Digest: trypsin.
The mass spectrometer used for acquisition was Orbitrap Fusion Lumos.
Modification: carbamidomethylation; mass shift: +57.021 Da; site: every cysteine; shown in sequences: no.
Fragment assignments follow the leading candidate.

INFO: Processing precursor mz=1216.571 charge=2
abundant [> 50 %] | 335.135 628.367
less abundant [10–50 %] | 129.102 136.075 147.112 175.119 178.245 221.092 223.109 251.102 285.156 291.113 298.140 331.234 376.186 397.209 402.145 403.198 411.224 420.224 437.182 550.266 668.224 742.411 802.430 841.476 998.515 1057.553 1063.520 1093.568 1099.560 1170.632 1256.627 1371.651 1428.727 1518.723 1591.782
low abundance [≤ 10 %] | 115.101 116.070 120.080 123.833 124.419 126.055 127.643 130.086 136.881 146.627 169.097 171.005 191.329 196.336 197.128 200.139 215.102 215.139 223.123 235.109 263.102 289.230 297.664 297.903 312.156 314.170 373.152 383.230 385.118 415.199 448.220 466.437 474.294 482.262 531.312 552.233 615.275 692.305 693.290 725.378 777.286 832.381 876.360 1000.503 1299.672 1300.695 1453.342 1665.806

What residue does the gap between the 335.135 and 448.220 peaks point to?
A residue mass of 113.084, that of leucine or isoleucine (L/I), matches the observed gap of 113.085.

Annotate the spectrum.
120.080 imm F | 129.102 y1-H2O | 130.086 y1-NH3 | 136.075 imm Y | 147.112 y1 | 197.128 IT-H2O internal | 200.139 y2-H2O | 215.102 DV internal | 215.139 IT internal | 221.092 b2 | 235.109 FD-CO internal | 263.102 FD internal | 285.156 GNL internal | 298.140 PGE[Methyl] internal | 314.170 GE[Methyl]L internal | 331.234 y3 | 335.135 b3 | 376.186 LFD internal | 411.224 PGE[Methyl]L internal | 420.224 a4 | 448.220 b4 | 474.294 y4 | 482.262 PGE[Methyl]LA internal | 531.312 y5 | 628.367 y6 | 692.305 b6-H2O | 693.290 b6-NH3 | 725.378 y7-NH3 | 742.411 y7 | 841.476 y8 | 1057.553 y10 | 1170.632 y11 | 1299.672 y12 | 1428.727 y13 | 1591.782 y14

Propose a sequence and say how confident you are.
  YGNLFDMYEEITDVNPGE[Methyl]LAK (confidence 90%)

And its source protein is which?
succinate dehydrogenase (sdhA, A0A0S3UKA6), residues 383 to 403.